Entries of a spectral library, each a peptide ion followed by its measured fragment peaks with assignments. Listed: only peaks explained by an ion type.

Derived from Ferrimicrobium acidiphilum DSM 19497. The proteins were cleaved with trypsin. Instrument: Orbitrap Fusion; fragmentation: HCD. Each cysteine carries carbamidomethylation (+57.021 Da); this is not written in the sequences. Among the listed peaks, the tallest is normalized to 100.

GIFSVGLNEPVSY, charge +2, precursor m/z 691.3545
120.08 30 immonium F
136.08 17 immonium Y
143.12 14 a2
169.13 17 int. PV-CO
171.11 11 b2
182.08 69 y1
197.13 15 int. PV
235.11 9 int. FS
244.09 11 int. NE
251.10 10 y2-H2O
269.11 100 y2
284.16 17 int. PVS
318.18 11 b3
341.14 8 int. NEP
387.20 24 b4-H2O
391.20 5 int. FSVG
414.20 10 int. GLNE
447.22 5 y4-H2O
465.24 58 y4
486.27 12 b5-H2O
656.38 7 b7-H2O
899.47 10 b9-H2O
900.45 13 b9-NH3
917.47 24 b9
1113.60 8 b11
Match probability: 99%

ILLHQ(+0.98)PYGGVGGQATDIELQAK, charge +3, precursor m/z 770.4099
218.15 10 y2
243.11 14 int. GGQ
346.21 8 y3
459.29 12 y4
490.76 9 b9 2+
540.30 12 b10 2+
568.81 13 b11 2+
588.33 26 y5
597.32 10 b12 2+
606.36 34 b5
606.81 10 y12-H2O 2+
661.35 16 b13 2+
696.87 23 b14 2+
701.42 27 y6
764.40 8 precursor-H2O 3+
764.74 15 precursor-NH3 3+
816.45 46 y7
866.47 14 b7
917.49 100 y8
970.52 9 y9-H2O
980.52 64 b9
988.53 82 y9
1079.59 63 b10
1116.58 9 y10
1136.61 23 b11
1173.61 12 y11
1193.63 17 b12
1213.60 10 y12-NH3
1230.63 32 y12
1321.69 12 b13
Match probability: 90%

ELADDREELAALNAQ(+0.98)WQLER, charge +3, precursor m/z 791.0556
175.12 14 y1
417.25 17 y3
536.26 18 b9 2+
545.31 25 y4
571.77 27 b10 2+
607.29 24 b11 2+
731.39 61 y5
756.38 17 b14 2+
785.39 17 precursor-NH3 3+
860.43 60 y6
931.47 40 y7
940.40 28 b8-H2O
958.41 19 b8
1028.49 13 y8-NH3
1045.51 100 y8
1053.50 13 b9-H2O
1071.49 32 b9
1124.53 16 b10-H2O
1142.54 30 b10
1158.59 23 y9
1195.57 20 b11-H2O
1196.55 12 b11-NH3
1213.58 62 b11
1229.63 12 y10
1326.65 23 b12
Match probability: 95%

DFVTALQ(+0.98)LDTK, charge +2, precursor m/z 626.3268
120.08 3 immonium F
147.11 1 y1
201.12 3 int. VT
219.15 2 int. FV-CO
235.11 46 a2
247.15 3 int. FV
248.16 7 y2
263.10 50 b2
362.17 10 b3
363.19 7 y3
445.21 5 b4-H2O
463.22 4 b4
476.27 8 y4
495.28 2 y9 2+
516.25 4 b5-H2O
587.30 2 y5-H2O
605.31 12 y5
617.32 4 precursor-H2O 2+
647.34 2 b6
718.40 23 y6
789.44 36 y7
872.47 4 y8-H2O
890.48 100 y8
989.55 36 y9
Match probability: 99%

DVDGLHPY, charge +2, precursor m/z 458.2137
110.07 13 immonium H
136.08 4 immonium Y
187.11 100 a2
215.10 10 b2
279.13 11 y2
308.17 7 int. GLH
416.19 5 y3
423.20 33 int. DGLH
586.30 10 y5
701.33 48 y6
Match probability: 95%

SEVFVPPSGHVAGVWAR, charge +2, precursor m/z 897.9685
217.08 3 b2
219.15 1 int. VF-CO
247.14 2 int. VF
298.14 1 b3-H2O
316.15 14 b3
346.21 1 int. VFV
432.24 1 y3
435.22 4 a4
445.21 3 b4-H2O
463.22 20 b4
534.29 5 a5
544.28 4 b5-H2O
562.29 8 b5
617.33 62 y12 2+
666.86 4 y13 2+
740.40 2 y14 2+
789.93 1 y15 2+
952.51 1 y9
1039.54 1 y10
1215.64 1 y12-H2O
1216.62 2 y12-NH3
1233.65 100 y12
1332.72 4 y13
1479.78 2 y14
Match probability: 99%